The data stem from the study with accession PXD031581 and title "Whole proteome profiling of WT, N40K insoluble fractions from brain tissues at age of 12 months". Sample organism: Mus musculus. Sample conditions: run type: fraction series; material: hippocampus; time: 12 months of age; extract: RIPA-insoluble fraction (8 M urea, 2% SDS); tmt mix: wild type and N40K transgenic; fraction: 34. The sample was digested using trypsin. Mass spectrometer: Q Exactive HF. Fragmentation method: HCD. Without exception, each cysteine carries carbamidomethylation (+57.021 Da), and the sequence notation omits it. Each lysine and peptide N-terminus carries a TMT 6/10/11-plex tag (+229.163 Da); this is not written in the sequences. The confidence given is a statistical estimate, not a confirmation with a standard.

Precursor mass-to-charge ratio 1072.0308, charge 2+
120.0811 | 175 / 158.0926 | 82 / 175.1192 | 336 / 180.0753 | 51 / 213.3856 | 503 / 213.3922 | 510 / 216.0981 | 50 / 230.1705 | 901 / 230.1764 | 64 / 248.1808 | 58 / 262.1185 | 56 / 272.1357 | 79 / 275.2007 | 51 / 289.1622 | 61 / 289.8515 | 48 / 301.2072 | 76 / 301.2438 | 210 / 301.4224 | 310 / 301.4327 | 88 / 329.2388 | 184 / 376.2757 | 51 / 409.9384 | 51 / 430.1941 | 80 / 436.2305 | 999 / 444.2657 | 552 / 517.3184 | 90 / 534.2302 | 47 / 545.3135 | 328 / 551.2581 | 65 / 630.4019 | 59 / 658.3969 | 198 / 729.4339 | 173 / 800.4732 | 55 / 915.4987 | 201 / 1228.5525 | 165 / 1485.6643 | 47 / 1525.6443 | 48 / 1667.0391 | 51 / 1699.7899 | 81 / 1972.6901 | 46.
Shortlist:
- VDTIAADESFSQVDFGGR 99%
Elemental formula: C90[13C]4H144N23[15N]O33
Precursor error: +1.8 ppm
Cleavages seen: 11 of 17
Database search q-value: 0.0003
Matched peaks: {"y4": 436.23, "tag ion": 230.17, "b2": 444.27, "y1": 175.12, "b3": 545.31, "a1": 301.24, "b7": 915.50, "b4": 658.40, "b1": 329.24, "F immonium": 120.08, "b5": 729.43, "y11": 1228.55, "a3": 517.32, "y1-NH3": 158.09, "y16": 1699.79, "int. SQVD": 430.19, "y3-NH3": 272.14, "y5": 551.26, "y3": 289.16, "a4": 630.40, "int. FGG": 262.12, "b6": 800.47, "int. SQ": 216.10, "y5-NH3": 534.23, "y14": 1485.66}